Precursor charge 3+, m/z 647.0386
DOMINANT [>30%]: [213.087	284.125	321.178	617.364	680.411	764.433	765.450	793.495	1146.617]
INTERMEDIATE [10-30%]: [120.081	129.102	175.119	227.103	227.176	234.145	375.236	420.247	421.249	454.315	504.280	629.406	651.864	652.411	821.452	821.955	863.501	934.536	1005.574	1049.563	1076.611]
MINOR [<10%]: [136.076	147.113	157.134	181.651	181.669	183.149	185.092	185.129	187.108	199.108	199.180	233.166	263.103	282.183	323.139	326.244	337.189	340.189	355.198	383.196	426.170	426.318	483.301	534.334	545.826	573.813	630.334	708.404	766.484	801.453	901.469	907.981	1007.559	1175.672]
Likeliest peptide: RLAIPELPDAVFIESLR
Certainty: 99%
Modified residues: none | Chemical formula: C89H147N23O25 | Mass error: +0.1 ppm | Backbone bonds with an ion: 11 of 16 | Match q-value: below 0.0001 | Protein: Branched-chain-amino-acid aminotransferase (ilvE, P9WQ75) | Neutral mass: 1938.094 Da
Identified fragments: 175.119 (y1), 375.236 (y3), 504.280 (y4), 617.364 (y5), 764.433 (y6), 863.501 (y7), 934.536 (y8), 1049.563 (y9), 1146.617 (y10), 573.813 (y10^2), 454.315 (b4), 680.411 (b6), 793.495 (b7), 1005.574 (b9), 1076.611 (b10), 1175.672 (b11), 426.318 (a4), 652.411 (a6), 157.134 (int(LA-CO)), 185.092 (int(PD-CO)), 185.129 (int(LA)), 199.108 (int(PE-CO)), 213.087 (int(PD)), 227.103 (int(PE)), 282.183 (int(AIP)), 284.125 (int(PDA)), 340.189 (int(IPE)), 383.196 (int(PDAV)), 120.081 (Imm-F)

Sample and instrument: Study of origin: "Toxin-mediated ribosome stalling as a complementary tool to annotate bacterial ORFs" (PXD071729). Derived from Mycobacterium tuberculosis H37Rv. The proteins underwent trypsin digestion. Note that the instrument was Orbitrap Eclipse.